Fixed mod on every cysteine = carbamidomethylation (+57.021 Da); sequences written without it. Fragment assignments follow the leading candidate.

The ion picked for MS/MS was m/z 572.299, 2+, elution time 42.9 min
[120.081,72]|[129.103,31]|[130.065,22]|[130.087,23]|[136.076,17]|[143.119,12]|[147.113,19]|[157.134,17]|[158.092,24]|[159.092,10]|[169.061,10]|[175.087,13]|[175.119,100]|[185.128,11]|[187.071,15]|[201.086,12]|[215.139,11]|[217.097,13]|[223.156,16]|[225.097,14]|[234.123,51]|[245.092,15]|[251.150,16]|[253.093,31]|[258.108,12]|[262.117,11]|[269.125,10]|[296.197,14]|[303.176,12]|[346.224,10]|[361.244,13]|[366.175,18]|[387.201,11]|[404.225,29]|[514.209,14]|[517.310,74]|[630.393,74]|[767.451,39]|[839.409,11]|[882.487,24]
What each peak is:
| m/z | ion |
|---|---|
| 120.08 | immonium F |
| 158.09 | y1-NH3 |
| 175.12 | y1 |
| 215.14 | internal LT |
| 223.16 | internal HL-CO |
| 225.10 | internal DH-CO |
| 234.12 | a2 |
| 245.09 | b2-NH3 |
| 251.15 | internal HL |
| 253.09 | internal DH |
| 262.12 | b2 |
| 303.18 | y2 |
| 366.18 | internal DHL |
| 387.20 | y3-NH3 |
| 404.23 | y3 |
| 514.21 | b4 |
| 517.31 | y4 |
| 630.39 | y5 |
| 767.45 | y6 |
| 882.49 | y7 |
Ranking:
#1 NFDHLLTQR	99%
Formula: C50H78N16O15 | Theoretical neutral mass: 1142.5833 Da | Share of listed intensity explained: 69% | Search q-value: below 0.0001 | From protein: Aminotransferase (tyrB, B4EYI8) | Position in protein: 338-346 | Taxon: Proteus mirabilis

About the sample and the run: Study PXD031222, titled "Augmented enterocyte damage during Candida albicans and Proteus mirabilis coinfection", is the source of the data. Organisms in this study: Candida albicans and Proteus mirabilis HI4320. Recorded for this sample: strain: HI4320; medium: KBM cell culture medium; treatment: none (unconditioned medium); time: 5 h. Digestion: trypsin. Which instrument? Q Exactive HF.